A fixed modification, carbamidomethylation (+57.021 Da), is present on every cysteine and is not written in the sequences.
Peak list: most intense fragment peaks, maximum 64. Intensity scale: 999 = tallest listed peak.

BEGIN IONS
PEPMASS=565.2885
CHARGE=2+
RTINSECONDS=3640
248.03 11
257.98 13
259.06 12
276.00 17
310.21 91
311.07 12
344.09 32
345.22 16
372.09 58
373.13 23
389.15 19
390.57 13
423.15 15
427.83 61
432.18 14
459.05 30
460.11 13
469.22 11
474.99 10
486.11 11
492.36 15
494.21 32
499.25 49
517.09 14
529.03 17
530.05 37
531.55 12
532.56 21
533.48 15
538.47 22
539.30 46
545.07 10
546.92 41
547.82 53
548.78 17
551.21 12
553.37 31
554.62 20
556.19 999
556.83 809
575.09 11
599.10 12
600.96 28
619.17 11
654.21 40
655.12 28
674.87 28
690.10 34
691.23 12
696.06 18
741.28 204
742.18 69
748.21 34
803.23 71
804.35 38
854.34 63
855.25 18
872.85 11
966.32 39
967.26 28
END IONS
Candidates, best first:
* QFISCAIYK | 0.99
Formula: C52H80N12O14S; Precursor error: -1.2 ppm; Matched intensity: 51%; Observed mass: 1128.562 Da; Stretches of unproven order: Q1-F2, A6-I7, Y8-K9
Matched peaks:
310.21,y(2)
372.09,b(3)-NH3
427.83,y(7)²⁺
494.21,y(4)
556.19,precursor-H2O²⁺
654.21,y(5)
741.28,y(6)
742.18,y(6) iso1
803.23,b(7)-NH3
804.35,b(7)-NH3 iso1
854.34,y(7)
855.25,y(7) iso1
966.32,b(8)-NH3
967.26,b(8)-NH3 iso1

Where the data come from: The sample was taken from Pieris rapae rapae. The study characterizes the sperm proteome of the Cabbage White butterfly, comparing fertilizing eupyrene sperm with anucleate apyrene sperm. Sperm morphs were separated by panning from wild-caught adult males, pooled three males per biological replicate (six per morph), and analyzed label-free with technical replicates. Recorded for this sample: health: wild-caught adult male. The digest was prepared with trypsin. Instrument = Orbitrap Fusion Lumos; fragmentation = CID. Fragment masses are of low resolution, good to about 0.5 m/z.